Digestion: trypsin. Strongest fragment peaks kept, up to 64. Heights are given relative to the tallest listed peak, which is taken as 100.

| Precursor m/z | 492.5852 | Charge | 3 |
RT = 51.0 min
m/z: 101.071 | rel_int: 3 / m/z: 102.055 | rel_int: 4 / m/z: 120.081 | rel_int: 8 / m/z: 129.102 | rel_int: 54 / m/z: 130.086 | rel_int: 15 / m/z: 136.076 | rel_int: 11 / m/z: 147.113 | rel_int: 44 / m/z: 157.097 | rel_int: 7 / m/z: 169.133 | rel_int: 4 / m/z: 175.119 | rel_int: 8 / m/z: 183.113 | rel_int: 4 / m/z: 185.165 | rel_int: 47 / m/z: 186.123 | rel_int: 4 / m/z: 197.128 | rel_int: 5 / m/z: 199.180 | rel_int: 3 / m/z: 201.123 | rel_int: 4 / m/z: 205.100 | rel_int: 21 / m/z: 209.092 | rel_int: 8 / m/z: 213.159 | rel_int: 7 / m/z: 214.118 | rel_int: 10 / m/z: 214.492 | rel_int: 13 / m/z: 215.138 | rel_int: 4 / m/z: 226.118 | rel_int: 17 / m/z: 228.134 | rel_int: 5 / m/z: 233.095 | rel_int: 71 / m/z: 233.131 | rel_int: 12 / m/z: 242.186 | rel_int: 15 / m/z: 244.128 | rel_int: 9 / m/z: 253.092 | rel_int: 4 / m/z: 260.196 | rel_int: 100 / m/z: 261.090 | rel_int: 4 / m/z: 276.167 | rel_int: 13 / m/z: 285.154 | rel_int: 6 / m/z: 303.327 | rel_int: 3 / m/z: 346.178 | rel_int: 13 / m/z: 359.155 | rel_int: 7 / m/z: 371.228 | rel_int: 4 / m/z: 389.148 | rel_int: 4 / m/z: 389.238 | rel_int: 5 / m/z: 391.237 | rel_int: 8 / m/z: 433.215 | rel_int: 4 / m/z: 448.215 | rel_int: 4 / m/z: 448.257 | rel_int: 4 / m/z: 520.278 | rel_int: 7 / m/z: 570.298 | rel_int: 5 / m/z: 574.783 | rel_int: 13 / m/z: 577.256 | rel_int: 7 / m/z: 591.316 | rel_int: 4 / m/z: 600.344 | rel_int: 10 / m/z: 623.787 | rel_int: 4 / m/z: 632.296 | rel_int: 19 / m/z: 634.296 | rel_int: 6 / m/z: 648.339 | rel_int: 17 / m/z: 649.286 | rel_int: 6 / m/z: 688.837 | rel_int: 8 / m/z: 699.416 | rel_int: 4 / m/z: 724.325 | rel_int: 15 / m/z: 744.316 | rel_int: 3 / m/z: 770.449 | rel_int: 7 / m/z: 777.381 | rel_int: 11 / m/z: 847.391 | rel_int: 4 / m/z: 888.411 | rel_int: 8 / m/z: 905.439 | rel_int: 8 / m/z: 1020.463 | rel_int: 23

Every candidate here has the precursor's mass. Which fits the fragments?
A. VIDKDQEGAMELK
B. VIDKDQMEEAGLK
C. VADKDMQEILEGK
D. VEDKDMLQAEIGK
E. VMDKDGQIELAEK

Candidate A. Per candidate, the matched b and y ions number 13 for A, 9 for B, 2 for C, 2 for D and 2 for E.

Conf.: 0.99
Peak annotations:
101.071	imm Q
102.055	imm E
129.102	y1-H2O
130.086	y1-NH3
147.113	y1
185.165	a2
213.159	b2
233.095	ME-CO internal
242.186	y2-H2O
244.128	DK internal
260.196	y2
261.090	ME internal
359.155	DKD internal
371.228	y3-H2O
389.148	EGAM internal
389.238	y3
520.278	y4
574.783	y10++
591.316	y5
623.787	y11-NH3++
632.296	y11++
648.339	y6
688.837	y12++
777.381	y7
888.411	y8-NH3
905.439	y8
1020.463	y9